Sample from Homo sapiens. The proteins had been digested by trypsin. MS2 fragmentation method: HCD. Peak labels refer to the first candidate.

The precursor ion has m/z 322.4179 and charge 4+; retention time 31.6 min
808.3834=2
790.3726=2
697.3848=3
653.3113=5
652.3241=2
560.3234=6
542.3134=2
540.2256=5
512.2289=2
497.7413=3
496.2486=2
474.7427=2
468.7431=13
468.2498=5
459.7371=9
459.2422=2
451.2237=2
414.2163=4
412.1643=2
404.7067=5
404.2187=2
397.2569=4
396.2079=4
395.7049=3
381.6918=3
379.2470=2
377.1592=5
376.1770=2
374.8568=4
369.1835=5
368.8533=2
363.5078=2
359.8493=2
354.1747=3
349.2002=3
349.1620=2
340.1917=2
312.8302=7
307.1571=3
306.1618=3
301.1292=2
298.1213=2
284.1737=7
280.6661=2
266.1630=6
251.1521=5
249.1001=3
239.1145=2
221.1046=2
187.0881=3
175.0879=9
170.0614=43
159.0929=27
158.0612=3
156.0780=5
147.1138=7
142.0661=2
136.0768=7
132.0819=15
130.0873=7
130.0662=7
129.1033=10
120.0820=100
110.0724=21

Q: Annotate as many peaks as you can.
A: y1 +K 147.1138; y2 +H 284.1737; y3 +L 397.2569; y4 +Y 560.3234; y4++ 280.6661; y5 +H 697.3848; y1-H2O 129.1033; y1-NH3 130.0873; y2-H2O 266.1630; y3-H2O 379.2470; y4-H2O 542.3134; y6-NH3++ 404.7067; y7-NH3++ 468.7431; a2 306.1618; int LH 251.1521; int HY 301.1292; int HYL 414.2163; imm. H 110.0724; imm. F 120.0820; imm. Y 136.0768; imm. W 159.0929

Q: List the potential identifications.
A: FWQQHYLHK
Chance of being right: 99%
Other contenders: none found